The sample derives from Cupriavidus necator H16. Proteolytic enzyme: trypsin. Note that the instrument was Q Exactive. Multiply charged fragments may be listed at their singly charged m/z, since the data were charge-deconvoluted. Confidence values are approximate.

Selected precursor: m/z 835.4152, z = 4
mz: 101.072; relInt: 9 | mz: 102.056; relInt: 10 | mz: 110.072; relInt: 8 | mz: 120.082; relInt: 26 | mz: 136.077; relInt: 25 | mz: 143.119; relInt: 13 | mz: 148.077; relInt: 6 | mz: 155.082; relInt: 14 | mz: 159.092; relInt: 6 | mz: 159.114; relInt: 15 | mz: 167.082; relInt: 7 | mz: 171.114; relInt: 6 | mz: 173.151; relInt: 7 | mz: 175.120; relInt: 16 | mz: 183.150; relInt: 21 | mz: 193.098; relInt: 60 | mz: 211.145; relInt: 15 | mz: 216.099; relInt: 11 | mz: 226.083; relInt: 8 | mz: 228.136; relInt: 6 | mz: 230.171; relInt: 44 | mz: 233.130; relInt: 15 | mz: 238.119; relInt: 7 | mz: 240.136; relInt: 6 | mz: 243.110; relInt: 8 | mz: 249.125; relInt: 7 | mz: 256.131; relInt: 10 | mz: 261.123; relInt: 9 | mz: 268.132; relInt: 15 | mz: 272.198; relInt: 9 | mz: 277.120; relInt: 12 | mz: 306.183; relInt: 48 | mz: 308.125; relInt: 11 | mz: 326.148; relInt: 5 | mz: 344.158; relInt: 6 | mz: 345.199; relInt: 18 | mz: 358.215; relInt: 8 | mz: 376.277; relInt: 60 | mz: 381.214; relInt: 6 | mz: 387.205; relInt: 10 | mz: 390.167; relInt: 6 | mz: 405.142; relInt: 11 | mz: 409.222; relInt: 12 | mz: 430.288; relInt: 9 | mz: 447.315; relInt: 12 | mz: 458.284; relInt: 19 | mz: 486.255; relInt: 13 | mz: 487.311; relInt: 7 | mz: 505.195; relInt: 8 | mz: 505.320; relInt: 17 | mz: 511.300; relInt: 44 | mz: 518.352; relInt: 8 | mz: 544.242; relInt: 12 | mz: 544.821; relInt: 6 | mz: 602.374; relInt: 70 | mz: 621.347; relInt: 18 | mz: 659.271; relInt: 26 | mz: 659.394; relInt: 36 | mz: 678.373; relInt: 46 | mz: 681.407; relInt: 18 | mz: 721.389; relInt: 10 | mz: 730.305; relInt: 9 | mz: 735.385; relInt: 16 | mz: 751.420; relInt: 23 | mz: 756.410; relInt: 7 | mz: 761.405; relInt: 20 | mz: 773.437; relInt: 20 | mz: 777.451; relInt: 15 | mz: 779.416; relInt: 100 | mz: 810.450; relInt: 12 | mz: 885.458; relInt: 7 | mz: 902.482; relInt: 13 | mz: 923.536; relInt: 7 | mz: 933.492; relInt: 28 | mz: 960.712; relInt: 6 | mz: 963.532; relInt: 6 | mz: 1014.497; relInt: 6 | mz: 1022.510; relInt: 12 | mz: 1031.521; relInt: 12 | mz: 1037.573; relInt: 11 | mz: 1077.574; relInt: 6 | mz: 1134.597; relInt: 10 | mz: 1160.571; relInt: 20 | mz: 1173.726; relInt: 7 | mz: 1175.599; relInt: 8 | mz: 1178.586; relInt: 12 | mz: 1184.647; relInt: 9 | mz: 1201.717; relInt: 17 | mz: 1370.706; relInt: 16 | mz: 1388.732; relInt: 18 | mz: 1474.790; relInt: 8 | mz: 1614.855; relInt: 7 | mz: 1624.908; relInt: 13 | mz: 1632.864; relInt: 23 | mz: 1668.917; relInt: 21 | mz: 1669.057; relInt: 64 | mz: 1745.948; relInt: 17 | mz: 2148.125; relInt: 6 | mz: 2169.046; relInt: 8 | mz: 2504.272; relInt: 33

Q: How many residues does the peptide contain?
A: The peptide is 26 residues long.

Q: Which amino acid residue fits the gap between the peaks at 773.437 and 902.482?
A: Gap: 129.045 | Match: glutamate (E) | Residue mass: 129.043

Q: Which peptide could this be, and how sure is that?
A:
#1 [TMT6plex]-DIYGTPGPYEDAVQNTPIFEENGPEK[TMT6plex] (very strong)

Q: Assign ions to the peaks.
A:
101.072	imm Q
102.056	imm E
120.082	imm F
136.077	imm Y
230.171	tag ion
238.119	internal GTP-H2O
256.131	internal GTP
326.148	internal QNT-H2O
344.158	internal QNT
345.199	b1
358.215	internal PIF
376.277	y1
390.167	internal PYE
430.288	a2
458.284	b2
487.311	y2-H2O
505.195	internal PYED
505.320	y2
544.242	internal PGPYE
602.374	y3
621.347	b3
659.271	internal PGPYED
659.394	y4
678.373	b4
751.420	a5
756.410	y5-NH3
761.405	b5-H2O
773.437	y5
779.416	b5
885.458	y6-NH3
902.482	y6
933.492	b7
1014.497	y7-NH3
1031.521	y7
1175.599	b9-H2O
1178.586	y8
1388.732	y10

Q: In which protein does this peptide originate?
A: Hydrogenase (PHG065, Q7WXQ3), residues 532 to 557.

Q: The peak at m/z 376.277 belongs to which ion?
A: m/z 376.277 = y1; the last residue (K), charge 1+.

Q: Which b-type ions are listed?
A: b1, b2, b3, b4, b5 and b7.

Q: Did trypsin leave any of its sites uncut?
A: There are none.